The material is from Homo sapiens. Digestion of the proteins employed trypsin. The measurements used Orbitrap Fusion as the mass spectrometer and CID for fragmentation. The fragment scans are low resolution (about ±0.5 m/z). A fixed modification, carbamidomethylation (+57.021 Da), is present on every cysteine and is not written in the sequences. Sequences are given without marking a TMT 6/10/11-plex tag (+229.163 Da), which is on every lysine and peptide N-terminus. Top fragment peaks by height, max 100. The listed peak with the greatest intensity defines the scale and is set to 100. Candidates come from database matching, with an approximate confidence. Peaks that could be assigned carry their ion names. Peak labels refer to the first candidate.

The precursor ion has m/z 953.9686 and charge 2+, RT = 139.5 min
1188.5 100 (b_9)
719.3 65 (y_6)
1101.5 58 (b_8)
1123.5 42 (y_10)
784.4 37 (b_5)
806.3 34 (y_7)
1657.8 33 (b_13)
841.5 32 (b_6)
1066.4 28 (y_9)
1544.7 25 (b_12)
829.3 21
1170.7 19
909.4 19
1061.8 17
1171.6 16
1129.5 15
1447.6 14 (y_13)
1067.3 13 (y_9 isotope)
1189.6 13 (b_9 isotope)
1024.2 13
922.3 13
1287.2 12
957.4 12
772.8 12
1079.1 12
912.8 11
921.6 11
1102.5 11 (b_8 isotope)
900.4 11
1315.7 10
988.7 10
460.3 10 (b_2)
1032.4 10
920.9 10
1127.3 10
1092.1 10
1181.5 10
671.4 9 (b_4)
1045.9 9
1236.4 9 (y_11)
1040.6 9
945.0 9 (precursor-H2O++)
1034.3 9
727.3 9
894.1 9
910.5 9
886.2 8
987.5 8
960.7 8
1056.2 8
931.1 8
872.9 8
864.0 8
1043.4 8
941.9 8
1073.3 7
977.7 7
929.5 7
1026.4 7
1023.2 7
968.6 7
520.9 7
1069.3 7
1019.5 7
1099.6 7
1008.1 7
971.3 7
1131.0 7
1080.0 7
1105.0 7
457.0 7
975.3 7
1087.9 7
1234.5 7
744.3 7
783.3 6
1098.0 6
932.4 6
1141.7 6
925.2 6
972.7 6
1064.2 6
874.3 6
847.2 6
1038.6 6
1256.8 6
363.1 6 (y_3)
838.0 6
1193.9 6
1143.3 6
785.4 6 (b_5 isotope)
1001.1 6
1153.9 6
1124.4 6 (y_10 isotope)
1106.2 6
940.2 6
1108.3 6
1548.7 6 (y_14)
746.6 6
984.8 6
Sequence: ETPNLGPYSPCVLCA
P(correct): 99%
Mods: only the fixed ones
Calculated monoisotopic mass: 1905.9168 Da
Matched intensity: 46%
Backbone bonds with an ion: 9 of 14
Organism: Homo sapiens
Observed mass: 1905.923 Da
Termini: one end was not made by the enzyme